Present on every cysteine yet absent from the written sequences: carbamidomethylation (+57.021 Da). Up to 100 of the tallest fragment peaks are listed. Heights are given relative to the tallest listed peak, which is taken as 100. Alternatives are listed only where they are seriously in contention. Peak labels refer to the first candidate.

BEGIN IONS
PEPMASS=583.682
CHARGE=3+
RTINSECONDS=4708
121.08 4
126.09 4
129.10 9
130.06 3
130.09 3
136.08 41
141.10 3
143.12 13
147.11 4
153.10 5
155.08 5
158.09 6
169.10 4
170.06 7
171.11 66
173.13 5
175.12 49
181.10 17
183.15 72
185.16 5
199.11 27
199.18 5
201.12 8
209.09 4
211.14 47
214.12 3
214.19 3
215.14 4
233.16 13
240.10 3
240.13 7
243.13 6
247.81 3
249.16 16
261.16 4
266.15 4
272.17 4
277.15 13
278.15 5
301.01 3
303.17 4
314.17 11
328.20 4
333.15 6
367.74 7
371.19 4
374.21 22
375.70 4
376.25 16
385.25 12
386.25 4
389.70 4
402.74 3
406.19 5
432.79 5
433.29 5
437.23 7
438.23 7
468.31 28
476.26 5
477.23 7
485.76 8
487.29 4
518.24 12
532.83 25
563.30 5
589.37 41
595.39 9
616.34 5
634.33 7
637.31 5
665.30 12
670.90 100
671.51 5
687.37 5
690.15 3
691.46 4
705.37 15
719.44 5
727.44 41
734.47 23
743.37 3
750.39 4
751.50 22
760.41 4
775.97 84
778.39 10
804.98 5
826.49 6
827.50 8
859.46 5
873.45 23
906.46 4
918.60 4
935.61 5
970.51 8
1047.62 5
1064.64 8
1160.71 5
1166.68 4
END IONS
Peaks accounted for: y1 +R at 175.12 | y3 +PL at 385.25 | y6 +PIR at 751.50 | y6++ at 376.25 | y7++ +I at 432.79 | y8 +A at 935.61 | y8++ at 468.31 | y9 +E at 1064.64 | y9++ at 532.83 | y10++ +L at 589.37 | y11++ +Y at 670.90 | y12++ +L at 727.44 | y13++ +P at 775.97 | y14++ +T at 826.49 | b2 +PT at 199.11 | y1-NH3 at 158.09 | y6-NH3 at 734.47 | y6-NH3++ at 367.74 | y9-NH3 at 1047.62 | y10-NH3 at 1160.71 | b2-H2O at 181.10 | b3-H2O at 278.15 | a2 at 171.11 | internal PL-CO at 183.15 | internal PL at 211.14 | internal LE-CO at 215.14 | internal LE at 243.13 | internal LY-CO at 249.16 | internal LY at 277.15 | internal LEA at 314.17 | internal PLY at 374.21 | internal YLE at 406.19 | internal YLEA at 477.23 | internal PLYL at 487.29 | imm Y at 136.08 | y7++ iso1 at 433.29
What it could be:
  PTPLYLEAIPIRPLR, 99%
Modifications: none
Bond coverage: 11 of 14
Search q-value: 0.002
Organism: Nitrospira moscoviensis
Measured neutral mass: 1748.024 Da
Order not shown by the fragments: P10-R12, P13-L14

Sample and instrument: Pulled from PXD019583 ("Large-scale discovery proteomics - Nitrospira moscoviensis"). Organism: Nitrospira moscoviensis. Sample conditions: run type: fraction series; strain: M-1; genome: NZ_CP011801.1; material: cells; medium: NOB mineral salts medium with nitrite; setting: membrane bioreactor, steady state; extract: soluble protein fraction, high pH reversed-phase fractionated; fraction: high pH fraction 8. enzyme=trypsin. The instrument in this experiment was Q Exactive.